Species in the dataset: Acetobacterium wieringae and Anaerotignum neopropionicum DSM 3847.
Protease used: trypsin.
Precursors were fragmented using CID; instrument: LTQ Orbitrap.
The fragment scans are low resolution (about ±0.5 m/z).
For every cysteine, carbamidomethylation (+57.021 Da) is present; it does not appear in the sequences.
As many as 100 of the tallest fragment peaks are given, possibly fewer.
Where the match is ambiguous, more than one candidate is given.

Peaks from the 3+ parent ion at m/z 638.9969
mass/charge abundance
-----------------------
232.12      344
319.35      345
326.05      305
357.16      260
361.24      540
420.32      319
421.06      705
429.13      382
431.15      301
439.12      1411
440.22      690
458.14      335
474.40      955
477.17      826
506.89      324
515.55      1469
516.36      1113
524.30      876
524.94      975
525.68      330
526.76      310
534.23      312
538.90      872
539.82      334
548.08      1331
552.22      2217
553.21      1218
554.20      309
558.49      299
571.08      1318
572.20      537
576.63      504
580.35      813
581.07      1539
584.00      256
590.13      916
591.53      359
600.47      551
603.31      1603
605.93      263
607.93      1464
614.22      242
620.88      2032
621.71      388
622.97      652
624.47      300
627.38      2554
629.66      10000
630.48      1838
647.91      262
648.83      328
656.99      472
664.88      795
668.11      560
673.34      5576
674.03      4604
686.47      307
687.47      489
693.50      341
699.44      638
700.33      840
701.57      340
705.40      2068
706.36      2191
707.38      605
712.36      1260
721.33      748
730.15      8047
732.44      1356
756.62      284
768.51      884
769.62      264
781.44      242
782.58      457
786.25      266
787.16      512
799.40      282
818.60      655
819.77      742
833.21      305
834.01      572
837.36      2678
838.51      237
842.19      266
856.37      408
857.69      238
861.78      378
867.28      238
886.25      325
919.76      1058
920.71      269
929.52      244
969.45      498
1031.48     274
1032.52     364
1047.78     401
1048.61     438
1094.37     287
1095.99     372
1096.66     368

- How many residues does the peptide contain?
  18 residues in total.

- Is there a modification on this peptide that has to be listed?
  The answer is no.

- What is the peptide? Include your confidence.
  ELTIIADGAGNKEEIEGR
Certainty: very strong, 99%

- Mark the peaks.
  y2 232.12, y3 361.24, y4 474.40, y15^3 524.94, y10^2 or b5-18 552.22, y11^2 580.35, y5 603.31, y13^2 673.34, b14-18^2 712.36, y14^2 730.15, y6 732.44, b7 756.62, y16^2 837.36, y9 1031.48

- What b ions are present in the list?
  b7.

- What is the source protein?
  Chaperonin GroEL (groL, A0A136WF42, Anaerotignum neopropionicum), residues 326 to 343.

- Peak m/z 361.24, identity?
  mz=361.24; ion=y3; description=the last 3 residues (EGR), charge 1+

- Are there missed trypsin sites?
  The count is 1, after K12.